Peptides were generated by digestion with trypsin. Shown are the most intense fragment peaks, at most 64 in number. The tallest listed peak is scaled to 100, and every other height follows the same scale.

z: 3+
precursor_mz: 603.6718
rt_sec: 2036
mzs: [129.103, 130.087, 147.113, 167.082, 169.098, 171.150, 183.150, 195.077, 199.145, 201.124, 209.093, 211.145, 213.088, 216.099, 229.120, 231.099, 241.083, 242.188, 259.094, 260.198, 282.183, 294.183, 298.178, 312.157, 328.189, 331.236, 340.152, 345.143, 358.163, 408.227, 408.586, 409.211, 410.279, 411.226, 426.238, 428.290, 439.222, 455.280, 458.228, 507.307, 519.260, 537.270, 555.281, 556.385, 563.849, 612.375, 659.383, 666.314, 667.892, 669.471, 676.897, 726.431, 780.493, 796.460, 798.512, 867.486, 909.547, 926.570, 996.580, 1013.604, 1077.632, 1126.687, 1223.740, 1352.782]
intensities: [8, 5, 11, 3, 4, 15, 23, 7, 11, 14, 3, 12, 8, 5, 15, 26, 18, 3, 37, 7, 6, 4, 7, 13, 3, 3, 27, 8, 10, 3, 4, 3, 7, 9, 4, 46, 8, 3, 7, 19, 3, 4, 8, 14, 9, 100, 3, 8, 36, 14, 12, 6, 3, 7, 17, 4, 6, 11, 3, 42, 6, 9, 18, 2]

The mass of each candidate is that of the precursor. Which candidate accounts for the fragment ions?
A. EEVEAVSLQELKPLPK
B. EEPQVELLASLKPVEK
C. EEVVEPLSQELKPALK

C.

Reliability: 99%
Assignments: y1-H2O 129.103; y1-NH3 130.087; y1 147.113; PA internal 169.098; VV-CO internal 171.150; PL-CO internal 183.150; VV internal 199.145; LS internal 201.124; PL internal 211.145; SQ internal 216.099; EV internal 229.120; a2 231.099; b2-H2O 241.083; y2-H2O 242.188; b2 259.094; y2 260.198; PAL internal 282.183; PLS internal 298.178; EVV internal 328.189; y3 331.236; b3-H2O 340.152; SQE internal 345.143; b3 358.163; y4-H2O 410.279; PLSQ internal 426.238; y4 428.290; b4-H2O 439.222; y8-NH3++ 455.280; LSQE internal 458.228; y9++ 507.307; PLSQE internal 555.281; y5 556.385; y10++ 563.849; y11++ 612.375; y12-H2O++ 667.892; y6 669.471; y12++ 676.897; y13++ 726.431; y7 798.512; y8-NH3 909.547; y8 926.570; y9-NH3 996.580; y9 1013.604; y10 1126.687; y11 1223.740; y12 1352.782